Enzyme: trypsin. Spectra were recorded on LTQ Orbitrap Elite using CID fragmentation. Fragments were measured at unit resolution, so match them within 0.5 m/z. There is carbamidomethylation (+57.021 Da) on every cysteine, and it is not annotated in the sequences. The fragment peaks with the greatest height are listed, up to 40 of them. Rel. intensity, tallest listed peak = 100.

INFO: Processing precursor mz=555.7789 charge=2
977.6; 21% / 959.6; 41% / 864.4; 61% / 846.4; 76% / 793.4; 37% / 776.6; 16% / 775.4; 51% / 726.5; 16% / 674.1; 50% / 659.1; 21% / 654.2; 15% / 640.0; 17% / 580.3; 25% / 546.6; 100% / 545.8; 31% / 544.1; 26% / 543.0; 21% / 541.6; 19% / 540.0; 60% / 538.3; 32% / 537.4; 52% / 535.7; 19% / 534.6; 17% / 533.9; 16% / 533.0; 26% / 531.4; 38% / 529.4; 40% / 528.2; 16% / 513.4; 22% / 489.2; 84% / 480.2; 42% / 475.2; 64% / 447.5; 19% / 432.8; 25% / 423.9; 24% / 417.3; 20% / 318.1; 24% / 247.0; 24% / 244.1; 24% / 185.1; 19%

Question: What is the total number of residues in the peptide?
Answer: 9 residues.

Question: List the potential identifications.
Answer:
* EKLCYVALD: 99%

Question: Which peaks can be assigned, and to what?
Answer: 247.0 (y2); 318.1 (y3); 417.3 (y4); 432.8 (b7++); 489.2 (b8++); 531.4 (b4); 546.6 (p-H2O++); 580.3 (y5); 775.4 (b6-H2O); 776.6 (b6-H2O M+1); 793.4 (b6); 846.4 (b7-H2O); 864.4 (b7); 977.6 (b8)

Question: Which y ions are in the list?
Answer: y2, y3, y4 and y5.

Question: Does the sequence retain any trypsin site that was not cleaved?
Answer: 1, C-terminal to K2.

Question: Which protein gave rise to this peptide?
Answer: Actin, cytoplasmic 2 (ACTG1, P63261), residues 214 to 222; number of other genes with the same peptide: 11.